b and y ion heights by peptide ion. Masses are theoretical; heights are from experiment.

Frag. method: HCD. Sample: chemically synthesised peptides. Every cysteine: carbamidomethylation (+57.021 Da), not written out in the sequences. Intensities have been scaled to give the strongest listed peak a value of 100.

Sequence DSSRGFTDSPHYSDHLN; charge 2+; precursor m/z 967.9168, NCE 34
133.061[2] [y1]
203.066[2] [b2]
246.145[6] [y2]
383.204[37] [y3]
446.199[14] [b4]
477.202[3] [b9(2+)]
498.231[10] [y4]
525.728[4] [b10(2+)]
585.263[24] [y5]
594.257[47] [b11(2+)]
650.289[6] [b6]
675.789[18] [b12(2+)]
719.305[25] [b13(2+)]
748.326[19] [y6]
751.337[17] [b7]
776.819[100] [b14(2+)]
845.348[83] [b15(2+)]
866.364[99] [b8]
885.385[11] [y7]
901.890[38] [b16(2+)]
910.403[16] [y16(2+)]
953.396[35] [b9]
982.438[11] [y8]
1050.449[4] [b10]
1069.470[12] [y9]
1184.497[2] [y10]
1187.508[23] [b11]
1285.544[2] [y11]
1350.571[11] [b12]
1437.603[3] [b13]
1552.630[9] [b14]

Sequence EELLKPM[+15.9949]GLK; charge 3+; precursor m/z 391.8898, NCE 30
147.113[19] [y1]
259.092[5] [b2]
260.197[4] [y2]
281.157[11] [y5(2+)]
307.181[16] [b5(2+)]
317.218[7] [y3]
345.204[38] [y6(2+)]
401.746[18] [y7(2+)]
458.288[11] [y8(2+)]
464.254[4] [y4]
561.307[100] [y5]
613.356[31] [b5]
689.401[20] [y6]
802.486[4] [y7]

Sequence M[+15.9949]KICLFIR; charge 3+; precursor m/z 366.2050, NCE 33
175.119[77] [y1]
195.114[2] [b3(2+)]
218.139[4] [y3(2+)]
275.130[1] [b4(2+)]
276.138[7] [b2]
288.203[81] [y2]
389.222[9] [b3]
435.271[100] [y3]
548.355[19] [y4]
549.252[7] [b4]
708.386[10] [y5]
821.470[2] [y6]

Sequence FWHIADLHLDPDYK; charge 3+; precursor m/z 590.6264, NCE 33
147.113[41] [y1]
310.176[100] [y2]
334.155[9] [b2]
444.217[14] [y7(2+)]
471.214[36] [b3]
500.759[11] [y8(2+)]
510.756[8] [b8(2+)]
522.256[58] [y4]
584.298[7] [b4]
593.791[7] [y10(2+)]
624.812[13] [b10(2+)]
637.283[8] [y5]
650.333[12] [y11(2+)]
718.862[20] [y12(2+)]
730.852[9] [b12(2+)]
750.367[21] [y6]
770.362[12] [b6]
883.446[11] [b7]
887.426[9] [y7]
1000.510[4] [y8]
1186.574[8] [y10]